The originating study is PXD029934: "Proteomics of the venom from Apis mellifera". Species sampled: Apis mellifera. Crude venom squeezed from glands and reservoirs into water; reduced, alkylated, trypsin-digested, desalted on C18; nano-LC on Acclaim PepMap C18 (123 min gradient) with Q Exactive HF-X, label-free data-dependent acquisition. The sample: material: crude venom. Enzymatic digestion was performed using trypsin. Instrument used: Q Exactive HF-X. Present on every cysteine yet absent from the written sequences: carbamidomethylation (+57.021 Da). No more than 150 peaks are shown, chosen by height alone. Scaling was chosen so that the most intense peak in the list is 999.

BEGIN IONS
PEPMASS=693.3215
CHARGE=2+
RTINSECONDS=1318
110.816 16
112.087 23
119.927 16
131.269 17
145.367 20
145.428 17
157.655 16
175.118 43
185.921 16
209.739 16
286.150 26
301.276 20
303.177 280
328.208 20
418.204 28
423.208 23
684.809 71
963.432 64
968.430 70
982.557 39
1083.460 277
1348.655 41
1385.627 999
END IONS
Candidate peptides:
* REHPFWDDQR (almost certain, 99%)
Modified residues: none
Share of listed intensity explained: 88%
Precursor neutral mass: 1384.628 Da
Order taken from the database: R1-E2, P4-D7
Fragment annotation: 112.087: immonium R-NH3; 175.118: y1; 286.150: b2; 303.177: y2; 418.204: y3; 423.208: b3; 684.809: precursor-NH3^2+; 963.432: y7; 968.430: b7; 1083.460: b8; 1385.627: precursor